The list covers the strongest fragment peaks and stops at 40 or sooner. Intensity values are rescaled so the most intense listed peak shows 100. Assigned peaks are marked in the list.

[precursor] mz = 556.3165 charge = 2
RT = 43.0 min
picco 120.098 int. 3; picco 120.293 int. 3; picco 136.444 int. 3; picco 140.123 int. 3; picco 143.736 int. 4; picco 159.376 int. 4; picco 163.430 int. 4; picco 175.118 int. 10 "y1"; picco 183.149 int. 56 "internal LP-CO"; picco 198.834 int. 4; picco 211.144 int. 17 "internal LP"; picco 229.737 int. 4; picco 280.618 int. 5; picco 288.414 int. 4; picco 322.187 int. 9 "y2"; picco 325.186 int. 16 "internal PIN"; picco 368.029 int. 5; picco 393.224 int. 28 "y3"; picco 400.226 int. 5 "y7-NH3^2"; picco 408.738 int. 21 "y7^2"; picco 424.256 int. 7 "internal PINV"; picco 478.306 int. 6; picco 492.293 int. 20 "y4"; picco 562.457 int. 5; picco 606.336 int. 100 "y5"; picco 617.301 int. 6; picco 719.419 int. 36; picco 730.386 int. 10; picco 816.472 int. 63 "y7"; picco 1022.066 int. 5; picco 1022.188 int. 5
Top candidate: (pyro)-QALPINVAFR [high]
Mods: cyclisation to pyroglutamate on the N-terminus
Calculated monoisotopic mass: 1110.6186 Da
Matched intensity: 75%

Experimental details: The protease here was trypsin. Instrument of acquisition: Orbitrap Fusion.